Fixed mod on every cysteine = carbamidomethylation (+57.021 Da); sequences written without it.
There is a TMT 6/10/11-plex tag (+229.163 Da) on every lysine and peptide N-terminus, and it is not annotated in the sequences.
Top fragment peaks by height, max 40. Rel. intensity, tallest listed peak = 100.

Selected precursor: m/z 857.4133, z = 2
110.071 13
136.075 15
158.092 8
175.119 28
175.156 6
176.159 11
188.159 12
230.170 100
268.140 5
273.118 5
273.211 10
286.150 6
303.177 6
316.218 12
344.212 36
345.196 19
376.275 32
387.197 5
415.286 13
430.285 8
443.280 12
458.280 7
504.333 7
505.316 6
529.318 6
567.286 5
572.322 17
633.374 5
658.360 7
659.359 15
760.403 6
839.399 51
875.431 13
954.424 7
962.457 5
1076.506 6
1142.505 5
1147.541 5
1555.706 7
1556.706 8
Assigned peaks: 175.119 = y1 +R | 303.177 = y2 +Q | 567.286 = y4 +YT | 839.399 = y7 +SNA | 954.424 = y8 +N[+0.9840] | 1142.505 = y10 +ST | 344.212 = b1 +N | 443.280 = b2 +V | 572.322 = b3 +E | 659.359 = b4 +S | 760.403 = b5 +T | 875.431 = b6 +N[+0.9840] | 962.457 = b7 +S | 1076.506 = b8 +N | 1147.541 = b9 +A | 158.092 = y1-NH3 | 286.150 = y2-NH3 | 387.197 = y3-NH3 | 316.218 = a1 | 415.286 = a2 | 273.118 = int. SNA | 136.075 = Imm-Y | 230.170 = cleaved tag
Peptide call: NVESTN[+0.9840]SNAYTQR (0.99)
Formula: C67[13C]4H113N20[15N]O28; Theoretical neutral mass: 1712.8168 Da; Error: -2.8 ppm; Explained intensity: 69%; Backbone bonds with an ion: 11 of 12; Protein: Leucine zipper protein 1 (LUZP1, Q86V48); Residues: 943-955; Neutral mass: 1712.812 Da

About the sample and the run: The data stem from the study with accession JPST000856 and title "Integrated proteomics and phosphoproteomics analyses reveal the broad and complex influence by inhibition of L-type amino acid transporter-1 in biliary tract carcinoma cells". Sample origin: Homo sapiens. Sample conditions: strain: KKU-213; material: biliary tract cancer cells; extract: whole proteome. The protease here was trypsin. What were the spectra measured on? Q Exactive.